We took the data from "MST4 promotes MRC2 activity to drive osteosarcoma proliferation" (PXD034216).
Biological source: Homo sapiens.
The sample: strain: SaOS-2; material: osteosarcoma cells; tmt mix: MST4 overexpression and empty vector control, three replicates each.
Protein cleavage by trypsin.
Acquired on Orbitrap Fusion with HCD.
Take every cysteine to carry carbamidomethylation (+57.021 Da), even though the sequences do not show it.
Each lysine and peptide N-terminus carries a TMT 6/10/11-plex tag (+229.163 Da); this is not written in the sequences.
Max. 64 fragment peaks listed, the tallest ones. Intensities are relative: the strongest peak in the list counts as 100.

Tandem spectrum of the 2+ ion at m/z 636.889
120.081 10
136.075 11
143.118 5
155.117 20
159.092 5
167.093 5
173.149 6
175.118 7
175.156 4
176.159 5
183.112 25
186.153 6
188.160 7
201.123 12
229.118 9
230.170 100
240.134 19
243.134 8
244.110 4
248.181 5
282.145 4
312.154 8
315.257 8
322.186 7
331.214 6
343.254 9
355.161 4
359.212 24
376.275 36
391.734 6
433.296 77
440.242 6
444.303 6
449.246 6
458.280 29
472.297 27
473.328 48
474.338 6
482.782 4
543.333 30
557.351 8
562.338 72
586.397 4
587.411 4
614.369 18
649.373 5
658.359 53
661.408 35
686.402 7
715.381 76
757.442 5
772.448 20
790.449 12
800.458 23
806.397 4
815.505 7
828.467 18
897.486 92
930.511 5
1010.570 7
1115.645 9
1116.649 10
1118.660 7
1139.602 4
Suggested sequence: LDVGWPK, 98%
PTMs: only the fixed ones; Calculated monoisotopic mass: 1271.7644 Da; Intensity explained: 34%; Cleavages seen: 6 of 6; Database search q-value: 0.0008; From protein: NHL repeat-containing protein 3 (NHLRC3, Q5JS37); Residues: 48-54; Protein's organism: Homo sapiens; Measured neutral mass: 1271.763 Da; Stretches of unproven order: none
Fragment ions: 159.092 = imm(W), 230.170 = tag ion, 315.257 = a1, 343.254 = b1, 376.275 = y1, 458.280 = b2, 473.328 = y2, 557.351 = b3, 614.369 = b4, 800.458 = b5, 815.505 = y5, 897.486 = b6, 930.511 = y6